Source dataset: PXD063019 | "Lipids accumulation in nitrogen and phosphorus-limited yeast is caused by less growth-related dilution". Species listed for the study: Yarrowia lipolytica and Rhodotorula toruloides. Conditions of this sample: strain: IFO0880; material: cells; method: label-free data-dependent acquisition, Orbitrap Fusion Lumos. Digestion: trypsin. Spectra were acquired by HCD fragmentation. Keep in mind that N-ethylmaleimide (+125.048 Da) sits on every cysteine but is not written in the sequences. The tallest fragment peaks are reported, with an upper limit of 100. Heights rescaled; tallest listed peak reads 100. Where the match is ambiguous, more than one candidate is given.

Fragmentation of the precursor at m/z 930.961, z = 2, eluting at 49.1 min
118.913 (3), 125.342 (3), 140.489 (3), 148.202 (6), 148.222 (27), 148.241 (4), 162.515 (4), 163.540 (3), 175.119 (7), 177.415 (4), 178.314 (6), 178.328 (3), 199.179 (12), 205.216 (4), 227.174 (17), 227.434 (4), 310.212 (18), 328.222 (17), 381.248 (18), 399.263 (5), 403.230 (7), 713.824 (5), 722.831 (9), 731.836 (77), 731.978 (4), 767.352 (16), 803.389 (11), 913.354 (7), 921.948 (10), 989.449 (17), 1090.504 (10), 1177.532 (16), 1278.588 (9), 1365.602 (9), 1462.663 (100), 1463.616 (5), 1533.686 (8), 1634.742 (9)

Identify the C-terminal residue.
R = arginine.

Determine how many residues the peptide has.
18 amino acid residues.

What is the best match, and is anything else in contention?
LLTAPSTSTGEGVEDVER
Confidence in the match: confident, 99%

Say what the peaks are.
175.119 (y1), 199.179 (a2), 227.174 (b2), 310.212 (b3-H2O), 328.222 (b3), 381.248 (b4-H2O), 399.263 (b4), 403.230 (y3), 722.831 (y14-H2O(2+)), 731.836 (y14(2+)), 767.352 (y15(2+)), 803.389 (y7), 921.948 (prec-H2O(2+)), 989.449 (y9), 1090.504 (y10), 1177.532 (y11), 1278.588 (y12), 1365.602 (y13), 1462.663 (y14), 1533.686 (y15), 1634.742 (y16)